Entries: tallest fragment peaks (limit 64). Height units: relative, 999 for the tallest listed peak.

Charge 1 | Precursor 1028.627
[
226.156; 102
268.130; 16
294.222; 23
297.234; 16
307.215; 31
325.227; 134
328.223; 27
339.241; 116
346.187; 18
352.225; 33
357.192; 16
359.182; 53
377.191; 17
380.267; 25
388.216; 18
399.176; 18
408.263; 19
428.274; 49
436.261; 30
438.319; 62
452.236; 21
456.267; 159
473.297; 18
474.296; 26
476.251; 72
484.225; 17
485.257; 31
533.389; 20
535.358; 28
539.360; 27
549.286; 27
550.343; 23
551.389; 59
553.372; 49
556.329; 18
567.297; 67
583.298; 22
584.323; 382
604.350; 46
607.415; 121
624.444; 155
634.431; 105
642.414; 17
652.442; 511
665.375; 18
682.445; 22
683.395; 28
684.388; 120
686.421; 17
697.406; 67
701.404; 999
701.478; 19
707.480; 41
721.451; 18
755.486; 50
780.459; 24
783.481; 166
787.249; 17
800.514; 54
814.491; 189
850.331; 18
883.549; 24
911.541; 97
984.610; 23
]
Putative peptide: TILPKVMQV - 0.99
Molecular formula: C47H85N11O12S
Calculated mass: 1027.6100 Da
Bond coverage: 7 of 8
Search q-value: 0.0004
Source protein: Microfibrillar-associated protein 1 (MFAP1, P55081)
Species: Homo sapiens
Measured neutral mass: 1027.620 Da
Residues the ladder does not order: T1-I2
Ions assigned: {"PK internal": 226.156, "PKV internal": 325.227, "b3": 328.223, "LPK internal": 339.241, "PKVM internal": 456.267, "y4": 476.251, "b5-H2O": 535.358, "b5": 553.372, "PKVMQ internal": 584.323, "y5": 604.350, "a6": 624.444, "b6-H2O": 634.431, "b6": 652.442, "y6": 701.404, "a7": 755.486, "b7": 783.481, "y7": 814.491, "a8": 883.549, "b8": 911.541}

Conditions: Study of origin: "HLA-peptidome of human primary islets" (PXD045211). Sample: Homo sapiens. Experimental condition: material: pancreatic islets; clinical group: non-diabetic donor; treatment: none (untreated); extract: HLA class I-bound peptides (W6/32 immunoprecipitation). Take into account that no protease digestion was applied to these peptides. The mass spectrometer was timsTOF SCP.